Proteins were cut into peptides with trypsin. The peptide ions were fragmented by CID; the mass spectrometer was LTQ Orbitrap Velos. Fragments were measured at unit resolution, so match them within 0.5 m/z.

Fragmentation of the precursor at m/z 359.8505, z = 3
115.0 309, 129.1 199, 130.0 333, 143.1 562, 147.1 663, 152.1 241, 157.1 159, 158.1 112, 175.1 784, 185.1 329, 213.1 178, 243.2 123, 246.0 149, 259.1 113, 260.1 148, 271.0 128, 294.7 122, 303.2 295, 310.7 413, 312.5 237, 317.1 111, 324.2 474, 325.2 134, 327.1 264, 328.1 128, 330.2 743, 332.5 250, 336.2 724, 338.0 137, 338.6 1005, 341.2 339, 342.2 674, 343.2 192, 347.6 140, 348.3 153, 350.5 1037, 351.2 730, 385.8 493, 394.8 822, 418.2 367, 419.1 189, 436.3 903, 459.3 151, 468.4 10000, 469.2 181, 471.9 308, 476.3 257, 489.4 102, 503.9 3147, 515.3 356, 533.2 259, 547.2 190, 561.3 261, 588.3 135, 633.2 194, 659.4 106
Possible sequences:
1. AAM(+15.99)EAGIDRK - 0.99
Mods: oxidation on M3; Formula: C43H76N14O16S; Monoisotopic mass: 1076.5284 Da; Intensity explained: 53%; Bond coverage: 6 of 9; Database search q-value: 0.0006; Order not fixed by the main ion series: E4-I7
Identified fragments: 468.4 -> y8++, 503.9 -> y9++, 394.8 -> y7++, 147.1 -> y1+, 143.1 -> b2+, 418.2 -> y3+, 130.0 -> y1-NH3+, 115.0 -> a2+, 303.2 -> y2+